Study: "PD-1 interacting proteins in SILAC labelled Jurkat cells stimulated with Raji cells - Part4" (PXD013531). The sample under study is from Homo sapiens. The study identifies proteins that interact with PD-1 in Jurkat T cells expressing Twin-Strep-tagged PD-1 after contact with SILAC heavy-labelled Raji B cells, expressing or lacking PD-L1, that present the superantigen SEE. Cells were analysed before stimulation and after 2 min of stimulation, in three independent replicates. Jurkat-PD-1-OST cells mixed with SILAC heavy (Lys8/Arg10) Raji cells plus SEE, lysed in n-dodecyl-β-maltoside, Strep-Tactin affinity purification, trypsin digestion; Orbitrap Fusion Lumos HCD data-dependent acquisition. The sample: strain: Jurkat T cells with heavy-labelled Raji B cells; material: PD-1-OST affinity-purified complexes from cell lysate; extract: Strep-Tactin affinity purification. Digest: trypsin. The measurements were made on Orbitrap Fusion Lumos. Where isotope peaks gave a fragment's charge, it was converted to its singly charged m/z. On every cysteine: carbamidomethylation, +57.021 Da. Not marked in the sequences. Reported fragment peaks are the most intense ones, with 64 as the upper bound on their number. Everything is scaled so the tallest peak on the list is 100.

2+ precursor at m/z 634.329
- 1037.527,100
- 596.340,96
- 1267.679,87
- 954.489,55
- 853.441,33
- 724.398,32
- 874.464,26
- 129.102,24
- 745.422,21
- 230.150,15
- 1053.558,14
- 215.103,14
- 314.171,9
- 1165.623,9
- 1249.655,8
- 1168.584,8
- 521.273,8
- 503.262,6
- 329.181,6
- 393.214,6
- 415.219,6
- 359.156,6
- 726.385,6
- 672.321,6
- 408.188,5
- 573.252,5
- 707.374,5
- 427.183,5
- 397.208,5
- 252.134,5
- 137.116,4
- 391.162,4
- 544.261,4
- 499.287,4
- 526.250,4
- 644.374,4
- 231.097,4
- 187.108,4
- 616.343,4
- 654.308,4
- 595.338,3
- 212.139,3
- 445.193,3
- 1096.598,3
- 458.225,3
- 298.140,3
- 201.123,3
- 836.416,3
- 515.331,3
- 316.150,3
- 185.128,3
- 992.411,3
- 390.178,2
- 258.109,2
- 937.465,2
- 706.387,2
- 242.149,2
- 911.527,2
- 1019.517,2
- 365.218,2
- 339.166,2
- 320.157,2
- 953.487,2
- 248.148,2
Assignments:
- 185.128: y1
- 187.108: a2
- 201.123: internal VT
- 215.103: b2
- 231.097: internal TE
- 242.149: y2
- 258.109: internal EQ
- 298.140: internal DVT-H2O
- 314.171: b3
- 316.150: internal DVT
- 329.181: y3
- 359.156: internal TEQ
- 397.208: b4-H2O
- 415.219: b4
- 445.193: internal DVTE
- 458.225: internal VTEQ
- 499.287: y5
- 526.250: b5-H2O
- 544.261: b5
- 596.340: y6
- 654.308: b6-H2O
- 672.321: b6
- 706.387: y7-H2O
- 707.374: y7-NH3
- 724.398: y7
- 836.416: y8-NH3
- 853.441: y8
- 937.465: y9-NH3
- 954.489: y9
- 1053.558: y10
- 1168.584: y11
Top candidate: VDVTEQPGLSGR(+10.01)
Match probability: 99%
PTMs: a heavy SILAC label on R12
Formula: C46[13C]6H88N12[15N]4O20
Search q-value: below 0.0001
Protein: Thioredoxin-related transmembrane protein 1 (TMX1, Q9H3N1)
Protein positions: 83-94
Measured neutral mass: 1266.643 Da
Order not fixed by the main ion series: G8-L9